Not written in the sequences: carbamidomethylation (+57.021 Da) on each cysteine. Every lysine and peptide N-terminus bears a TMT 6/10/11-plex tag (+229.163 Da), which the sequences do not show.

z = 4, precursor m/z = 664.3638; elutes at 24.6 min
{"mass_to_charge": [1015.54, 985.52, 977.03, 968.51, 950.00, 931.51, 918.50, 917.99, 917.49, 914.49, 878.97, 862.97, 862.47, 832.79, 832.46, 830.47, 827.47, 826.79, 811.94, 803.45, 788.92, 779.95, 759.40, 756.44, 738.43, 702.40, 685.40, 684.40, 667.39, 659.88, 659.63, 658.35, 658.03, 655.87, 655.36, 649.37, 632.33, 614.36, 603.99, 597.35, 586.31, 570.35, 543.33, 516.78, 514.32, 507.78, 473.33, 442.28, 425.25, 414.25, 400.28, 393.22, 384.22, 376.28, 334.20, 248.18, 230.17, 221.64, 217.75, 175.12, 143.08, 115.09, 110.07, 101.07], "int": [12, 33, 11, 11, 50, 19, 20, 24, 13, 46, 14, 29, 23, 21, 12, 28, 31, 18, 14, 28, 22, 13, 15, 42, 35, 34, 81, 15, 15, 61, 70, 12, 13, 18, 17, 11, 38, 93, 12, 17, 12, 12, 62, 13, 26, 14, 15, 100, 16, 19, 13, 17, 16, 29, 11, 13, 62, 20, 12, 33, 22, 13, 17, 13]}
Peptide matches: {"VANTSTQTMGPR[Methyl]PAAAATAATPAVR": "unlikely, 30%", "another sequence or form": "likely, 70%"}
Neutral mass: 2653.426 Da
Peak labels: 442.28 is y4, 614.36 is y6, 685.40 is y7, 230.17 is whole tag, 543.33 is y5, 914.49 is b7-17, 702.40 is b5, 175.12 is y1, 985.52 is b18(2+), 862.97 is y18(2+) isotope, 803.45 is b6, 514.32 is b3, 917.99 is y19-17(2+), 862.47 is y18(2+), 143.08 is int. AA, 221.64 is y4(2+), 931.51 is b7, 425.25 is y4-17, 667.39 is y7-18, 684.40 is b5-18, 811.94 is y17(2+), 115.09 is int. AA-28, 400.28 is b2, 917.49 is y19-18(2+), 101.07 is Q immonium, 1015.54 is b8-17, 977.03 is y20(2+), 968.51 is y20-17(2+), 334.20 is y7-18(2+)

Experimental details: The sample was sourced from Rattus norvegicus. Sample details: material: adenohypophysis; multiplexed conditions: negative control and GnRH (gonadorelin) treated. Digestion of the proteins employed trypsin. Precursors were fragmented using HCD; instrument: Q Exactive HF.